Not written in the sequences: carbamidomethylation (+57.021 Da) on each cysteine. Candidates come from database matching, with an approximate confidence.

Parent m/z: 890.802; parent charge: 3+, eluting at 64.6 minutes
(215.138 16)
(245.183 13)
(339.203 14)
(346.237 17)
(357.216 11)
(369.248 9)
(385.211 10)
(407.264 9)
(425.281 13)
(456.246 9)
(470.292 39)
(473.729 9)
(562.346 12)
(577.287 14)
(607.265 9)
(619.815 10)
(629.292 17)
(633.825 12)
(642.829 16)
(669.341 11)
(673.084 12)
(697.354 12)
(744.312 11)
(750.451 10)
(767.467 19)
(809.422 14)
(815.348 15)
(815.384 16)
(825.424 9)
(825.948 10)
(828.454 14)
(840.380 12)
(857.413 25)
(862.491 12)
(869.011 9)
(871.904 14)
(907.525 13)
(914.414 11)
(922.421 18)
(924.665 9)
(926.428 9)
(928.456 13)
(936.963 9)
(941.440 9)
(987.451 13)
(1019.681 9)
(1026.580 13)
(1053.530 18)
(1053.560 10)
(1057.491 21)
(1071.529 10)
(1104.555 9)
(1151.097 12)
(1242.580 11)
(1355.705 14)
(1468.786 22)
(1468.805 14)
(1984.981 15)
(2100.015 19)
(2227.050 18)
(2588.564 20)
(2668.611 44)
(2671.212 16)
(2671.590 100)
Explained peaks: y2 = 245.183, y3 = 346.237, b4 = 369.248, b5 = 470.292, b8 = 767.467, b10-H2O = 907.525, b11 = 1026.580, b14 = 1355.705, b15 = 1468.786
Candidate peptides:
1. ALIATPSISATEEALDQSNADLITLL: 0.90
Modifications: none
Molecular formula: C116H196N28O43
Explained intensity: 16%
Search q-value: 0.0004
Protein's organism: Escherichia coli
Observed mass: 2669.384 Da
Termini: one end was not made by the enzyme
Residues whose order the peaks leave open: A1-A4, P6-I8, S9-T11, E12-A14, D16-I23

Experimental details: Organisms in this study: Saccharomyces cerevisiae and Escherichia coli str. K-12 substr. W3110. The sample was digested using trypsin. Data were collected on Bruker Daltonics timsTOF series.